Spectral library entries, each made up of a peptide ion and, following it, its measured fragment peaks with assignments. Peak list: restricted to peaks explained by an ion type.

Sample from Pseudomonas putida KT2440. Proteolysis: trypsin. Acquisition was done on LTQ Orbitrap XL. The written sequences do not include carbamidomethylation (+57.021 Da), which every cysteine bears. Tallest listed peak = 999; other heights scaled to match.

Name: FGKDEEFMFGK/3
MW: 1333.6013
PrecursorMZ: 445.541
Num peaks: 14
102.055 40 immonium E
104.053 60 immonium M
120.081 999 immonium F
129.102 252 y1-H2O
130.086 11 y1-NH3
147.112 62 y1
186.123 80 y2-H2O
204.134 186 y2
351.202 185 y3
482.243 129 y4
594.270 39 y10^2
629.312 28 y5
706.306 60 b6
1002.425 21 y8
How sure: 99%